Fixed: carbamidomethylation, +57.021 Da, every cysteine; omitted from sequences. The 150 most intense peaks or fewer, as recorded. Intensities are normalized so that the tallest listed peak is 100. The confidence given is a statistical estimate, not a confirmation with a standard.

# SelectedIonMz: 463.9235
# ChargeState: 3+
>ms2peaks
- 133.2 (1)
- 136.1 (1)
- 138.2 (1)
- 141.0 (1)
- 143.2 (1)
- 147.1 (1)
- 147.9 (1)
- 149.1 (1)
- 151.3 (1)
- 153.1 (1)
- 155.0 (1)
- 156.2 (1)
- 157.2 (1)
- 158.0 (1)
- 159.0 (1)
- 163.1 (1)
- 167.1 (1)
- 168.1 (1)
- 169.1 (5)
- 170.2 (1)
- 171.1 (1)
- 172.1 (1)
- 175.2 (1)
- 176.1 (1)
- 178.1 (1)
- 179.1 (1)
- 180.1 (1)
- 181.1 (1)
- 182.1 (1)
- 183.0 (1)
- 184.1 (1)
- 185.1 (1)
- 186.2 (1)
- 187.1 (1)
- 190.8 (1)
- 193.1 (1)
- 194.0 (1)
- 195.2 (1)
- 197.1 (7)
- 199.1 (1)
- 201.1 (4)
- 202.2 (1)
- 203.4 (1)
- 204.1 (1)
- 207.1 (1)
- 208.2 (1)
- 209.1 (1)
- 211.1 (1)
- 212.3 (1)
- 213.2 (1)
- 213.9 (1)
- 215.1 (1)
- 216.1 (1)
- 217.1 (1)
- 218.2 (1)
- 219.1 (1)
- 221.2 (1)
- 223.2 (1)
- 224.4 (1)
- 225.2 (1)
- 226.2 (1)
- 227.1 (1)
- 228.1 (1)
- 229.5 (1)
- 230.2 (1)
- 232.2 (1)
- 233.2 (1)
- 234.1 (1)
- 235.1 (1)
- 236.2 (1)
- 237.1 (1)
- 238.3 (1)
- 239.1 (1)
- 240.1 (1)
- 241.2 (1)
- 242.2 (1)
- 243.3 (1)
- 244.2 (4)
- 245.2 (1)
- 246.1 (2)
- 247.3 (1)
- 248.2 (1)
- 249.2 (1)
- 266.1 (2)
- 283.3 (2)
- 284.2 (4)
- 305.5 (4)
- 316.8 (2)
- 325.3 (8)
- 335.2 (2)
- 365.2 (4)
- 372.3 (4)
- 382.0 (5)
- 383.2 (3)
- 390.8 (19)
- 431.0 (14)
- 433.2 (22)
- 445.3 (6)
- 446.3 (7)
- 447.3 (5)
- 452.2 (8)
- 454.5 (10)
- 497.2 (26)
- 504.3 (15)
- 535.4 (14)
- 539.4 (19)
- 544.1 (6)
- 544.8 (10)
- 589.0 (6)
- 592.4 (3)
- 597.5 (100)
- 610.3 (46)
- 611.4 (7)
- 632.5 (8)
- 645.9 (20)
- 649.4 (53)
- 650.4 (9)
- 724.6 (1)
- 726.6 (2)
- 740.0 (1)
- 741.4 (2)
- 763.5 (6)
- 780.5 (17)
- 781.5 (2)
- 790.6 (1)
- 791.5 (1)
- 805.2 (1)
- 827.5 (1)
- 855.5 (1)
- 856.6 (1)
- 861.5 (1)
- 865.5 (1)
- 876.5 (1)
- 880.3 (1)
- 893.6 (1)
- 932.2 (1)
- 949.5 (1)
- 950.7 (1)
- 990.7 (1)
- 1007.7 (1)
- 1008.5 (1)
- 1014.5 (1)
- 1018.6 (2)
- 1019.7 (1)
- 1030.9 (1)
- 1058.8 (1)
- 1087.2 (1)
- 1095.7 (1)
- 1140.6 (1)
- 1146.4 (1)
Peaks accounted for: y2 = 244.2, y3 = 372.3, y4 = 535.4, y5 = 649.4, y5++ = 325.3, y6 = 780.5, y6++ = 390.8, y8++ = 504.3, y10++ = 597.5, b2 = 197.1, b3 = 284.2, b5 = 497.2, b6 = 610.3, y5-NH3 = 632.5, y6-NH3 = 763.5, b3-H2O = 266.1, b4-H2O = 365.2, b6-H2O = 592.4, a2 = 169.1, b6 isotope = 611.4, y5 isotope = 650.4, y6 isotope = 781.5
Candidate: [+26.0157]-VASVNIMNYKPK
Probability correct: 85%
Modifications: an acetaldehyde adduct on the N-terminus
Precursor error: +0.0 ppm
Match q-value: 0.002
Source protein: Large ribosomal subunit protein uL23 (rplW, A6QJ90)
Location: 50-61
Observed mass: 1388.749 Da
Residues the ladder does not order: V1-A2, P11-K12

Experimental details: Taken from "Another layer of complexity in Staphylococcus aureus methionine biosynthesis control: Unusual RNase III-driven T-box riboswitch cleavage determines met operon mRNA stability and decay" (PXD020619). Species of origin: Staphylococcus aureus subsp. aureus str. Newman. Experimental condition: strain: Newman; material: cells; medium: chemically defined medium without methionine; treatment: methionine addition after methionine deprivation; dose: 10 mM methionine. Digestion was done with trypsin. Low-resolution MS/MS; allow 0.5 m/z on fragment masses.